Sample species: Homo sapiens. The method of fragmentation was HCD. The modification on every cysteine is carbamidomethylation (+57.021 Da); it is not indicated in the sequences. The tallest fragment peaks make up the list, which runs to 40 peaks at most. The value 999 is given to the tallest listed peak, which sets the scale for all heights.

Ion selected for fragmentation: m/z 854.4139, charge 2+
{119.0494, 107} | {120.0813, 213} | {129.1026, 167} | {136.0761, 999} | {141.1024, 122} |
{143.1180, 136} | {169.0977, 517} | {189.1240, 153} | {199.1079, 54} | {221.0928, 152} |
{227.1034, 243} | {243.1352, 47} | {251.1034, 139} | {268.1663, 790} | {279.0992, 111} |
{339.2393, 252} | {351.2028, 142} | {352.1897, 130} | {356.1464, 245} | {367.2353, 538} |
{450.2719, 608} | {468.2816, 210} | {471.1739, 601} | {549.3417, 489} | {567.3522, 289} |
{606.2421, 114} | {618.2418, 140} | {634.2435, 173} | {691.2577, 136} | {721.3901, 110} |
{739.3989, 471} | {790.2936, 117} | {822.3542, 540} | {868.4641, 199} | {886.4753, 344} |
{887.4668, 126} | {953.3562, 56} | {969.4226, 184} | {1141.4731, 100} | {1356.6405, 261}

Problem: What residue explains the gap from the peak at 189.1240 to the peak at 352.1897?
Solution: Observed difference: 163.0657. Matching residue: tyrosine (Y). Residue mass: 163.0633.

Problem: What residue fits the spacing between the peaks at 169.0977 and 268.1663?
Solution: Peak-to-peak difference 99.0686; matches valine (V), residue mass 99.0684.

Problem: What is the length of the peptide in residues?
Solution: 16 residues long.

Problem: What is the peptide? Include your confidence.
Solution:
1) PAVVTVGDFPEEDYGL | confident, 99%

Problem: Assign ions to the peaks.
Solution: 189.1240 (y(2)) | 352.1897 (y(3)) | 822.3542 (y(7)) | 969.4226 (y(8)) | 1141.4731 (y(10)) | 169.0977 (b(2)) | 268.1663 (b(3)) | 367.2353 (b(4)) | 468.2816 (b(5)) | 567.3522 (b(6)) | 739.3989 (b(8)) | 886.4753 (b(9)) | 1356.6405 (b(13)) | 450.2719 (b(5)-H2O) | 549.3417 (b(6)-H2O) | 721.3901 (b(8)-H2O) | 868.4641 (b(9)-H2O) | 141.1024 (a(2)) | 339.2393 (a(4)) | 199.1079 (PE-CO internal) | 221.0928 (YG internal) | 227.1034 (PE internal) | 251.1034 (DY-CO internal) | 279.0992 (DY internal) | 356.1464 (PEE internal) | 471.1739 (PEED internal) | 691.2577 (PEEDYG internal) | 120.0813 (imm F) | 136.0761 (imm Y)

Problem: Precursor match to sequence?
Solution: Calc. m/z 854.4092, error +5.5 ppm.

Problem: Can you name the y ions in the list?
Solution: y2, y3, y7, y8 and y10.

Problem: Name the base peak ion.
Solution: m/z 136.0761 is assigned as imm Y, that is, the immonium ion of tyrosine.

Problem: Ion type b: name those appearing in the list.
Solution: b2, b3, b4, b5, b6, b8, b9 and b13.